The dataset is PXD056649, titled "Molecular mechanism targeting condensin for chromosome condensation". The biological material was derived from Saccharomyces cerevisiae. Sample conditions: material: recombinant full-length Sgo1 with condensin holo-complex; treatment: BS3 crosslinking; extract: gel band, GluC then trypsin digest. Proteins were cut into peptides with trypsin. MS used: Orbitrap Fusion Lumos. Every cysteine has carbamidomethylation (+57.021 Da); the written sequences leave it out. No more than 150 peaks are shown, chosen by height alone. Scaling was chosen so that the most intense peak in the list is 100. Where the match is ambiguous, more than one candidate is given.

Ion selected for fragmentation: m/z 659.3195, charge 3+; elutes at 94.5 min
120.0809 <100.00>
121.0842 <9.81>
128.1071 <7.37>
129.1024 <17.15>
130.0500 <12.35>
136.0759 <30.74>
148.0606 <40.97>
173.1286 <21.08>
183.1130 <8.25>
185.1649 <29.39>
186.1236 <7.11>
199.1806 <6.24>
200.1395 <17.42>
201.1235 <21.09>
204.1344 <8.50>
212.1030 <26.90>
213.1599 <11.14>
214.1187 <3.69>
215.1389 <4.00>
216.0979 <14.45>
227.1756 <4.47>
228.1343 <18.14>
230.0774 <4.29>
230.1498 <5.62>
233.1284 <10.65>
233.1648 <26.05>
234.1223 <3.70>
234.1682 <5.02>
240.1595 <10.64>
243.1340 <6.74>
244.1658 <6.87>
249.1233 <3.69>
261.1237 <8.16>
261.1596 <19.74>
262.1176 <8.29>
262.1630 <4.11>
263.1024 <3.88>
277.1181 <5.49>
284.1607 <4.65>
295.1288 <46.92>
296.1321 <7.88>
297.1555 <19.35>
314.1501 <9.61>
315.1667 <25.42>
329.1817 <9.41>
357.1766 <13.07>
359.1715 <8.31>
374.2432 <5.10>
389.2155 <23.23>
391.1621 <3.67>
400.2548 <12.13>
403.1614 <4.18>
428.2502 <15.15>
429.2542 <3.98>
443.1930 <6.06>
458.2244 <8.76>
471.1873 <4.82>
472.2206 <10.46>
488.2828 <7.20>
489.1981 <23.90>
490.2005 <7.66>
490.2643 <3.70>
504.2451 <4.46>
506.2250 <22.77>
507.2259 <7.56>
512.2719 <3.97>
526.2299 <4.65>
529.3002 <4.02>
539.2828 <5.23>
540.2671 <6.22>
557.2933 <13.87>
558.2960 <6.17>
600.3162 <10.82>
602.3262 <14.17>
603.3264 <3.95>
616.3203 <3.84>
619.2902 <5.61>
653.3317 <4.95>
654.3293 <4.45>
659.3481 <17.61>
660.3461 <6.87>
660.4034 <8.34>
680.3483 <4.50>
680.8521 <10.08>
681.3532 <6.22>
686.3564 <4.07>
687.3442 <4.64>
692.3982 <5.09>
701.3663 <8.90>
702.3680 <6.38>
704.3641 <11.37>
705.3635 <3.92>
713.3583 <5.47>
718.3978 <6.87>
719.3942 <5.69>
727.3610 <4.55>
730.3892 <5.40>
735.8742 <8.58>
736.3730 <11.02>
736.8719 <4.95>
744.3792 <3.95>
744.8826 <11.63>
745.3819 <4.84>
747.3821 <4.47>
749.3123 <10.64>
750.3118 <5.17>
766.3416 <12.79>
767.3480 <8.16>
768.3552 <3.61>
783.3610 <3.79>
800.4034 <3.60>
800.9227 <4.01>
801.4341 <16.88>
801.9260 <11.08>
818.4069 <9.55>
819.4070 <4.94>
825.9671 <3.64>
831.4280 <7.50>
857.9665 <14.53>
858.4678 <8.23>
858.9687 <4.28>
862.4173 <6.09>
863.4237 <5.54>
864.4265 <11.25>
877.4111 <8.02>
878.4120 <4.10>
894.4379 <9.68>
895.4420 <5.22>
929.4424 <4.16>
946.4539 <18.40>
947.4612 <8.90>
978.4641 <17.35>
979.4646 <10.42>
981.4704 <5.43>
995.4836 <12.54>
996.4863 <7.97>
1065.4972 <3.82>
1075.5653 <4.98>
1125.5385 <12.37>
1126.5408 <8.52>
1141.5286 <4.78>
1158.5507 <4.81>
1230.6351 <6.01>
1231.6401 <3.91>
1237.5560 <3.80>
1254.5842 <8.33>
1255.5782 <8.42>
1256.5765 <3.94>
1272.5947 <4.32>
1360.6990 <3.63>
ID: VTNLEFNYTKPYPNFE (confident, 99%)
Elemental formula: C93H130N20O28; Theoretical neutral mass: 1974.9363 Da; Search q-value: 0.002; Protein match: Structural maintenance of chromosomes protein 2 (SMC2, P38989); Organism: Saccharomyces cerevisiae; Observed mass: 1974.937 Da; Cleavage: one end was not made by the enzyme
Matched peaks:
120.0809	imm. F
295.1288	y2
148.0606	y1
136.0759	imm. Y
212.1030	internal-PN
315.1667	b3
489.1981	y4-NH3
506.2250	y4
201.1235	b2
173.1286	a2
297.1555	b3-H2O
228.1343	internal-NL
200.1395	internal-NL-CO
978.4641	y8-NH3
428.2502	b4
216.0979	internal-TN
557.2933	b5
357.1766	internal-NLE
766.3416	y6
995.4836	y8
130.0500	y1-H2O
400.2548	a4
704.3641	b6
736.3730	b12^2 isotope
233.1284	internal-PY-CO
749.3123	y6-NH3
472.2206	internal-PYPN
979.4646	y8-NH3 isotope
121.0842	imm. F isotope
894.4379	y7
818.4069	b7
329.1817	internal-TNL
458.2244	internal-TNLE
735.8742	b12^2
1255.5782	y10-H2O isotope
1254.5842	y10-H2O
359.1715	internal-PNF
262.1176	internal-FN
183.1130	b2-H2O
261.1237	internal-PY
767.3480	y6 isotope
877.4111	y7-NH3
996.4863	y8 isotope
296.1321	y2 isotope
490.2005	y4-NH3 isotope
507.2259	y4 isotope
243.1340	internal-LE
540.2671	b5-NH3
558.2960	b5 isotope
230.1498	internal-TK
619.2902	internal-PYPNF
277.1181	y2-H2O
981.4704	b8
539.2828	b5-H2O
895.4420	y7 isotope
750.3118	y6-NH3 isotope
736.8719	b12^2 2nd isotope
819.4070	b7 isotope
1158.5507	y9
1141.5286	y9-NH3
526.2299	internal-FNYT
727.3610	b12-NH3^2
504.2451	internal-NLEF
1272.5947	y10
878.4120	y7-NH3 isotope
686.3564	b6-H2O
529.3002	a5
215.1389	internal-LE-CO
429.2542	b4 isotope
1256.5765	y10-H2O 2nd isotope
705.3635	b6 isotope
1065.4972	b9-NH3
490.2643	internal-YTKP
234.1223	internal-FN-CO
391.1621	y3-H2O
768.3552	y6 2nd isotope